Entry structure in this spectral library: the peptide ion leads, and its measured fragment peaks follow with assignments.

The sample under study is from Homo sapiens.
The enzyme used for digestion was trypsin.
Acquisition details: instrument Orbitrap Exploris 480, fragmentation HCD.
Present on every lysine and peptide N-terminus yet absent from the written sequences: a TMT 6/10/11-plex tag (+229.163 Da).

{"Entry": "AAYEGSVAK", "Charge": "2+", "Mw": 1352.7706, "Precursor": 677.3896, "ms2": [[110.071,4],[123.080,6],[136.062,6],[136.075,7,"Y immonium"],[173.149,8],[175.156,6],[186.152,5],[188.159,7],[216.228,6],[216.241,4],[230.170,100,"whole tag"],[248.180,33],[273.212,12,"a1"],[301.207,19,"b1"],[304.194,6],[317.201,10],[331.217,12],[344.249,3,"a2"],[359.212,44],[372.244,20,"b2"],[376.275,19,"y1"],[408.760,3],[408.788,5],[447.312,16,"y2"],[490.256,3],[500.166,4],[500.238,6],[503.213,6],[503.265,13],[504.215,15],[505.270,3],[507.312,3,"a3"],[535.235,5],[535.307,11,"b3"],[537.254,22],[546.381,8,"y3"],[552.239,5],[602.301,5],[619.295,6],[628.371,6],[633.410,4,"y4"],[634.323,3],[636.354,3,"a4"],[645.377,3],[659.331,18],[664.350,13,"b4"],[668.385,5,"prec-18(2+)"],[690.435,17,"y5"],[721.370,4,"b5"],[780.406,4,"a6"],[790.391,3,"b6-18"],[801.469,3,"y6-18"],[808.402,16,"b6"],[819.474,9,"y6"],[879.474,4,"a7"],[889.458,3,"b7-18"],[907.471,7,"b7"],[978.505,6,"b8"],[982.534,9,"y7"],[1053.575,10,"y8"],[1124.613,9],[1178.626,3],[1195.642,8],[1196.647,24]]}
Confidence in the match: 99%

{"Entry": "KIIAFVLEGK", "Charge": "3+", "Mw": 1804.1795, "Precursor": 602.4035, "ms2": [[112.075,4],[120.080,9,"F immonium"],[138.091,4],[164.106,2],[176.158,2],[185.164,2],[188.159,3],[215.138,3],[219.148,3,"int FV-28"],[227.268,2],[230.169,27,"whole tag"],[247.142,2,"int FV"],[248.180,4],[280.219,9],[294.216,18,"b1(2+)"],[336.761,29],[350.268,5],[350.758,36,"b2(2+)"],[376.274,8,"y1"],[385.304,3],[393.302,23],[407.300,59,"b3(2+)"],[420.824,3],[428.821,14],[430.298,3],[433.295,47,"y2"],[442.316,4],[442.818,93,"b4(2+)"],[502.355,37],[515.853,4],[516.352,100,"b5(2+)"],[544.326,6,"y3-18"],[551.889,14],[562.337,46,"y3"],[565.390,2],[565.886,50,"b6(2+)"],[587.425,10,"b1"],[596.397,3,"prec-18(3+)"],[622.428,16,"b7(2+)"],[672.515,3,"a2"],[675.421,57,"y4"],[686.949,9,"b8(2+)"],[700.509,7,"b2"],[727.504,2],[774.488,18,"y5"],[788.512,3],[813.592,8,"b3"],[815.524,3],[824.030,9],[824.530,22],[856.635,2,"a4"],[874.570,3],[884.629,13,"b4"],[921.556,15,"y6"],[973.639,2],[992.593,16,"y7"],[1003.701,6,"a5"],[1031.697,18,"b5"],[1105.676,7,"y8"],[1130.764,9,"b6"],[1218.767,3,"y9"],[1243.849,2,"b7"],[1490.928,4],[1492.935,3]]}
Confidence in the match: 99%

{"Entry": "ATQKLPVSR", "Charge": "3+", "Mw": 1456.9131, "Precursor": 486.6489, "ms2": [[110.072,9],[112.088,7,"R-17 immonium"],[115.088,4],[116.072,4],[158.094,10,"y1-17"],[169.135,8,"int PV-28"],[173.151,5],[175.121,45,"y1"],[176.161,4],[186.155,5],[188.161,6],[197.130,5,"int PV"],[230.172,56,"whole tag"],[245.127,7,"y2-17"],[248.183,21],[262.154,4,"y2"],[273.215,8,"a1"],[296.531,5],[301.210,10,"b1"],[317.205,6],[330.274,4],[359.216,4],[376.279,6],[402.259,7,"b2"],[430.296,13],[436.196,3],[441.250,7,"y4-17"],[444.294,66,"b4(2+)"],[458.276,21,"y4"],[464.816,3,"y6(2+)"],[471.973,7],[476.647,3],[477.722,6],[480.646,19,"prec-18(3+)"],[480.974,3,"prec-17(3+)"],[500.836,70,"b5(2+)"],[528.845,4,"y7(2+)"],[530.319,6,"b3"],[537.260,6],[547.345,6],[549.363,6,"b6(2+)"],[571.362,7,"y5"],[579.369,19,"y8(2+)"],[584.900,14],[598.898,22,"b7(2+)"],[614.889,19],[628.421,3],[641.897,11],[643.402,10],[650.407,28],[650.907,100],[665.909,4],[730.451,3],[771.499,4],[815.542,6],[817.552,3],[843.537,7],[845.548,5],[1071.639,3],[1142.681,4],[1143.679,14],[1145.686,13],[1147.696,10],[1149.697,5]]}
Confidence in the match: 99%

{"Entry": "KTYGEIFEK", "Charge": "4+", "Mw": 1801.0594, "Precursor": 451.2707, "ms2": [[120.081,71,"F immonium"],[173.149,1],[175.119,1],[176.159,1],[211.070,1],[230.170,12,"whole tag"],[244.157,3,"y2-18(2+)"],[248.180,11],[249.123,3],[280.220,1],[294.217,2,"b1(2+)"],[326.696,1,"y3(2+)"],[330.743,3],[344.741,5,"b2(2+)"],[376.275,28,"y1"],[412.275,6],[426.273,7,"b3(2+)"],[433.147,1],[433.183,2],[440.786,3],[454.783,19,"b4(2+)"],[487.307,9,"y2-18"],[497.313,1],[504.805,2],[505.308,69],[506.321,2],[518.804,3],[519.304,100,"b5(2+)"],[552.843,4],[561.849,12],[575.846,13,"b6(2+)"],[587.426,1,"b1"],[635.381,1],[652.385,12,"y3"],[852.478,3],[854.491,2],[880.473,3],[882.486,1],[883.483,2],[908.556,1,"b4"],[1009.607,2,"a5"],[1037.601,6,"b5"]]}
Confidence in the match: 99%

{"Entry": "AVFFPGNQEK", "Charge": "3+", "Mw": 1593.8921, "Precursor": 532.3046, "ms2": [[120.081,62,"F immonium"],[132.077,3],[155.081,12,"int PG"],[172.108,2],[176.159,2],[209.055,2],[213.086,2],[224.102,3],[226.082,2],[227.270,2],[230.170,24,"whole tag"],[241.082,2],[241.129,2],[244.157,2,"y2-18(2+)"],[248.180,5],[269.124,12,"int PGN"],[273.212,5,"a1"],[274.117,2],[286.150,3],[299.673,1],[301.207,23,"b1"],[308.186,7,"y3-18(2+)"],[313.243,2],[348.673,2],[356.695,7],[372.280,11,"a2"],[376.275,44,"y1"],[380.157,4],[397.182,3,"int PGNQ"],[399.291,2],[400.275,55,"b2"],[415.741,2],[434.222,3],[442.737,6,"y6-17(2+)"],[451.249,4,"y6(2+)"],[481.203,2],[487.307,8,"y2-18"],[492.195,4],[503.353,2],[505.317,34,"y2"],[515.301,2],[519.348,15,"a3"],[546.341,2],[547.343,100,"b3"],[598.338,2],[615.364,2,"y3-18"],[616.350,11,"y3-17"],[633.376,12,"y3"],[643.361,2],[666.417,23,"a4"],[694.411,54,"b4"],[713.366,2],[730.393,4,"y4-17"],[747.418,7,"y4"],[770.386,6],[787.413,12,"y5-17"],[804.440,12,"y5"],[815.406,2],[848.484,6,"b6"],[867.440,3],[884.464,5,"y6-17"],[901.491,3,"y6"],[962.529,3,"b7"],[1191.996,2]]}
Confidence in the match: 99%